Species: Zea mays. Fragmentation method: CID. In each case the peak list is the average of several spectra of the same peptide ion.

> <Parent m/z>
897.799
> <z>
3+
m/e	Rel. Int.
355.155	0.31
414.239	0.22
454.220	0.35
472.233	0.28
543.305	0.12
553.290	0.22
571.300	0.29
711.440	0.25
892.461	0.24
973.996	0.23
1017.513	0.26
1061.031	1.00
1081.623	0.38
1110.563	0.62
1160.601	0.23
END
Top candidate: LDGSVVSSYQEDTTKPSSVLLAPAAR
Probability correct: 0.90
PTMs: none; Formula: C116H191N31O42; Theoretical neutral mass: 2690.3763 Da; Share of listed intensity explained: 95%; Bonds covered: 8 of 25
Labelled peaks: 414.239: y4; 711.440: y7; 1081.623: y11; 892.461: y17(2+); 973.996: y18(2+); 1017.513: y19(2+); 1061.031: y20(2+); 1110.563: y21(2+); 472.233: b5; 571.300: b6; 355.155: b4-H2O; 454.220: b5-H2O; 553.290: b6-H2O; 543.305: a6